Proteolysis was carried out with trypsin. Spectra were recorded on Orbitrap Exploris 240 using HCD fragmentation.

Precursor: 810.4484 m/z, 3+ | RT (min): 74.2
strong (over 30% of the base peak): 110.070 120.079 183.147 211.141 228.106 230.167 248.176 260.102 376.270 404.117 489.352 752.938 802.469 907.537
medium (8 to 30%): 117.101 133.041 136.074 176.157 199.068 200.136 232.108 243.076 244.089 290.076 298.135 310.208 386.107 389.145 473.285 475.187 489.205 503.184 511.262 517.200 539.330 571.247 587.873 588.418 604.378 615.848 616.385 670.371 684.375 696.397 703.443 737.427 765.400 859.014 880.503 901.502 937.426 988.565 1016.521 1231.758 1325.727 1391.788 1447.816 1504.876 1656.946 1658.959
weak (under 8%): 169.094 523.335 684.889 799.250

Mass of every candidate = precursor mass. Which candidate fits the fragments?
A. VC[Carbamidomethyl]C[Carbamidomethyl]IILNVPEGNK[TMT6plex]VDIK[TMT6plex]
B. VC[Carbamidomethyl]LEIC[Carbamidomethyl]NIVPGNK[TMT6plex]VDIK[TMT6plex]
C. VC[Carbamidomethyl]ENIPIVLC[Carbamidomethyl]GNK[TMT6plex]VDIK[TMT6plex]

The answer is C. b and y ions matched: 8 for A, 8 for B and 17 for C.

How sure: 99%
Ion assignments:
376.27 y1 +K[TMT6plex]
489.35 y2 +I
604.38 y3 +D
703.44 y4 +V
587.87 y6^2+ +NK[TMT6plex]
1231.76 y7 +G
616.39 y7^2+
1391.79 y8 +C[Carbamidomethyl]
696.40 y8^2+
1504.88 y9 +L
752.94 y9^2+
802.47 y10^2+ +V
859.01 y11^2+ +I
907.54 y12^2+ +P
260.10 b2 +VC[Carbamidomethyl]
389.15 b3 +E
503.18 b4 +N
232.11 a2
475.19 a4
310.21 internal PIV
386.11 internal C[Carbamidomethyl]EN-18
404.12 internal C[Carbamidomethyl]EN
517.20 internal C[Carbamidomethyl]ENI
133.04 imm. C(cam)
230.17 cleaved tag